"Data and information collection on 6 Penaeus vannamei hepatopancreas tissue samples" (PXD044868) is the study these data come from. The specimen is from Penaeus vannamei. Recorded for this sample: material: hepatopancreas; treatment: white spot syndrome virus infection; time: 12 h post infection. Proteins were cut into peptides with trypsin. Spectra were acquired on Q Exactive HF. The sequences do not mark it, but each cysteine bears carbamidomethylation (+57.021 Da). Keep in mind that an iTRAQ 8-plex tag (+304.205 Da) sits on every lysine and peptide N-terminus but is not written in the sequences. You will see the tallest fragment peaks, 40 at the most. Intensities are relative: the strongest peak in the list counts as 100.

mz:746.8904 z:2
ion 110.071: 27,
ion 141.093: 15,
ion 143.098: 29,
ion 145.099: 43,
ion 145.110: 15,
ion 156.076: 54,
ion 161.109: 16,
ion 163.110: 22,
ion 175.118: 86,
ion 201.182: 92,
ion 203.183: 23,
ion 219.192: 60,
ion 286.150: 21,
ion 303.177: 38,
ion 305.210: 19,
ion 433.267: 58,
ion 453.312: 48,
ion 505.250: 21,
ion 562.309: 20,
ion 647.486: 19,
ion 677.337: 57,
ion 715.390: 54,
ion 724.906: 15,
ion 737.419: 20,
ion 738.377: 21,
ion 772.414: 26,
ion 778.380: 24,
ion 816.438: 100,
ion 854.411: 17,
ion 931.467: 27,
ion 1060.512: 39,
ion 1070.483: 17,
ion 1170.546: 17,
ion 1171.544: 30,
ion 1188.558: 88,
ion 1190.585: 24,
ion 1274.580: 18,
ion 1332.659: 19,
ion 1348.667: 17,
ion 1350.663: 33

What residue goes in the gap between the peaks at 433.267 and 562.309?
Difference 129.042, in line with glutamate (E) (residue mass 129.043).

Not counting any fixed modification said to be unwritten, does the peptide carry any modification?
No, nothing to report.

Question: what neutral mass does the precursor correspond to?
Take the m/z, subtract 1.00728, multiply what remains by 2, and you get 1491.766 Da.

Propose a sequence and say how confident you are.
QEDTPIAMQR
Confidence: high, 99%
Other candidates: -

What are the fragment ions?
175.118 y1, 286.150 y2-NH3, 303.177 y2, 305.210 cleaved tag, 433.267 b1, 505.250 y4, 562.309 b2, 677.337 b3, 715.390 y6, 738.377 parent-NH3 2+, 778.380 b4, 816.438 y7, 931.467 y8, 1060.512 y9, 1190.585 b8

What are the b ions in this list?
b1, b2, b3, b4 and b8.

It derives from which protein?
Cytochrome P450 2J3 (C7M84_007246, A0A423TCP3), residues 160 to 169.